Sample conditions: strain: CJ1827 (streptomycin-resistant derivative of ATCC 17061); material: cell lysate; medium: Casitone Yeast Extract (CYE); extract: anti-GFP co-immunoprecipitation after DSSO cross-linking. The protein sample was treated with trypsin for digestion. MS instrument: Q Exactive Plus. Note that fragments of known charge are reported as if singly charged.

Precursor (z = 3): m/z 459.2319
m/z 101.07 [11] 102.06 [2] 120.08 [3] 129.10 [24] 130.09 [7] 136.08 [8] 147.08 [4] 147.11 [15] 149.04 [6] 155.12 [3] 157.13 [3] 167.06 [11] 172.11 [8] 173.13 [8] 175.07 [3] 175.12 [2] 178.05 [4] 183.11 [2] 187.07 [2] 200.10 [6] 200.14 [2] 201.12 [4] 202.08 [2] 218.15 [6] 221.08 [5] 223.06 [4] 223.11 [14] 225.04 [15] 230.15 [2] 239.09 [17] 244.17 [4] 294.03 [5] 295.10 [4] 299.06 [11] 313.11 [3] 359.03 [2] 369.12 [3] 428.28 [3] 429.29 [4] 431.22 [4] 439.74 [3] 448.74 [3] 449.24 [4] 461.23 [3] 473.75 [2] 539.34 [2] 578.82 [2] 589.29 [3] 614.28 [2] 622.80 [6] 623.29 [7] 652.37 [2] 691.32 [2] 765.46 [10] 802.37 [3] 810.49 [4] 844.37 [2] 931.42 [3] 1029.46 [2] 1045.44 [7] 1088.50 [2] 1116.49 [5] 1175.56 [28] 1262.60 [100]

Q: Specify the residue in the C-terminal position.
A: It is lysine (K).

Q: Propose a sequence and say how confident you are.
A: LSNDRVTEENAK
Probability correct: 99%

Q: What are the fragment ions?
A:
y_1	147.11
y_2	218.15
y_4	461.23
y_6	691.32
y_8(2+)	473.75
y_10	1175.56
y_11	1262.60
b_2	201.12
y_1-18	129.10
y_1-17	130.09
y_2-18	200.14
y_11-18(2+)	622.80
y_11-17(2+)	623.29
b_2-18	183.11
a_2	173.13
int(SN)	202.08
immonium E	102.06

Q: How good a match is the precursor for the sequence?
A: Calculation gives m/z 459.2319, hence an error of 0.0 ppm.